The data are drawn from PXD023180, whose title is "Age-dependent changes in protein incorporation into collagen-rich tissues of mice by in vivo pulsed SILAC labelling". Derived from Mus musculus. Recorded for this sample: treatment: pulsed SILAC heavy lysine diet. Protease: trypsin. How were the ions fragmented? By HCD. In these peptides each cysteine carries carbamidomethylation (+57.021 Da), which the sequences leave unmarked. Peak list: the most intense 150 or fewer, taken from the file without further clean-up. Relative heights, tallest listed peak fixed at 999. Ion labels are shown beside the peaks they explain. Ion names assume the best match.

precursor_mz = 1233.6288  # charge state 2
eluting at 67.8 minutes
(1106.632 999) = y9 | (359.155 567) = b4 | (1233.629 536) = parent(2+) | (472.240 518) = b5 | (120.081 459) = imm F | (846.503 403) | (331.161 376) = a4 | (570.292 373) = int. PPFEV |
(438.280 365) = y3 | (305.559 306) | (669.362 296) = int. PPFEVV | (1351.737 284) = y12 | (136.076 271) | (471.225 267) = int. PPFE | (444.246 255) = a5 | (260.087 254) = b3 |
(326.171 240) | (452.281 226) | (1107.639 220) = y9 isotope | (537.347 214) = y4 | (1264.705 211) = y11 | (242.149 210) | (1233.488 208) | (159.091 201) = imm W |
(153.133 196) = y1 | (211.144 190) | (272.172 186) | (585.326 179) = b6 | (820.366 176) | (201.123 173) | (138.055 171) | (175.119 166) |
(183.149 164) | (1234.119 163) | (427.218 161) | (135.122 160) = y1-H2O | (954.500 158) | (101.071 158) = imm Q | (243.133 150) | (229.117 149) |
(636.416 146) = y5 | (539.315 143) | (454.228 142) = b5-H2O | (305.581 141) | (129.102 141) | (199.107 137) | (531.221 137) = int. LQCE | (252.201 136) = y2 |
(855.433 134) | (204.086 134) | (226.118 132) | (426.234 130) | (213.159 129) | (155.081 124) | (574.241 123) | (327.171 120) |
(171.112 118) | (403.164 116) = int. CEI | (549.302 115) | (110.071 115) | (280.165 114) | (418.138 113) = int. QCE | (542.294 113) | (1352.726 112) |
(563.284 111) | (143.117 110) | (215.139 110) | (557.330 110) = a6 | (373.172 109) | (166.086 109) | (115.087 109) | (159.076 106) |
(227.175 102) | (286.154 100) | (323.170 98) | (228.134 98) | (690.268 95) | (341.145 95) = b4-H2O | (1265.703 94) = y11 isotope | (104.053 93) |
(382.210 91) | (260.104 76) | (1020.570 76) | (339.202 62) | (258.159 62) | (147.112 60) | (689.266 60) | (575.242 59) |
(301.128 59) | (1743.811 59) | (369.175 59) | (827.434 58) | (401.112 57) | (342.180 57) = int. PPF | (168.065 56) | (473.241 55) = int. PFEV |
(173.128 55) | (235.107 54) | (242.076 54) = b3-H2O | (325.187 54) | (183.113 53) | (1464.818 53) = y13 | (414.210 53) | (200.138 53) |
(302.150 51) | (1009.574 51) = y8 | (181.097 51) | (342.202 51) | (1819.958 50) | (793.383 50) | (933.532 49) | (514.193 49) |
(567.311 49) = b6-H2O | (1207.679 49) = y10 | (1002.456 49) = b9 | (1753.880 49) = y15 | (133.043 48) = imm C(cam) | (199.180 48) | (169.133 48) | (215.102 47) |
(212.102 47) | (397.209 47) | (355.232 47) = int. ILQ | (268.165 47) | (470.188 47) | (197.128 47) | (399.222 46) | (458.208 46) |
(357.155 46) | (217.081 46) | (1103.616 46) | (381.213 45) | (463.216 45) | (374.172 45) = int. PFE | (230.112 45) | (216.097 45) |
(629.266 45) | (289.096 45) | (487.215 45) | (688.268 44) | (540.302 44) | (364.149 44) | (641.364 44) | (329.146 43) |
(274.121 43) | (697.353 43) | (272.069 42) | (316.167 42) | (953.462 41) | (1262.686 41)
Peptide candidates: {"GSDVILQCEISGTPPFEVVWVK(+6.02)": "90%"}
Monoisotopic mass: 2465.2608 Da
Cleavages seen: 16 of 21
Taxon: Mus musculus
Observed mass: 2465.243 Da
Order not fixed by the main ion series: G1-D3, C8-E9, P15-E17